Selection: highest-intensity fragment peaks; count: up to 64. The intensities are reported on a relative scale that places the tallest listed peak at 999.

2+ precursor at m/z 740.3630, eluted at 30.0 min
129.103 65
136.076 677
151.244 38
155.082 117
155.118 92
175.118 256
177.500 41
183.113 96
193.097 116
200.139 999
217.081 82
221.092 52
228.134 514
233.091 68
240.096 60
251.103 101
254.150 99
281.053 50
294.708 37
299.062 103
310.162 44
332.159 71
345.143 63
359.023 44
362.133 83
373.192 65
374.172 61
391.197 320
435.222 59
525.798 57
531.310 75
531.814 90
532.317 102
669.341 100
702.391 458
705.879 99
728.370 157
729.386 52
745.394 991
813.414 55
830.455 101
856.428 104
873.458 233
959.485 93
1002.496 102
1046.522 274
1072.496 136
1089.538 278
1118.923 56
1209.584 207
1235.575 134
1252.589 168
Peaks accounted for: {"136.076": "Imm-Y", "175.118": "y1", "200.139": "a2", "217.081": "int(SE)", "228.134": "b2", "233.091": "int(YS-H2O)", "251.103": "int(YS)", "345.143": "int(SEQ)", "374.172": "b3-NH3", "391.197": "b3", "728.370": "y6-NH3", "745.394": "y6", "856.428": "y7-NH3", "873.458": "y7", "1002.496": "y8", "1072.496": "y9-NH3", "1252.589": "y10"}
Possible sequences:
* NLYSEQPSSK(carb)QR [high]
Molecular formula: C61H98N20O23; Mass error: +0.1 ppm; Intensity explained: 59%; Bonds covered: 6 of 11; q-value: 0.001; From protein: UvrABC system protein A (uvrA1, A0A918PTR4); Protein positions: 707-718; Species: Echinicola pacifica; Order taken from the database: N1-L2, P7-Q11

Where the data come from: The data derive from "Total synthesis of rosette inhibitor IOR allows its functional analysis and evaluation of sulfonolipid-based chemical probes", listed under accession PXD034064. The study examines the function and protein binding partners of the bacterial sulfonolipid IOR-1A, an inhibitor of rosette formation in the choanoflagellate Salpingoeca rosetta. Synthetic photoaffinity IOR probes were applied to live cells or lysates of S. rosetta and of the bacteria Algoriphagus machipongonensis and Echinicola pacifica. After UV crosslinking, probe-bound proteins were enriched and identified by chemical proteomics. Proteolytic enzyme: trypsin.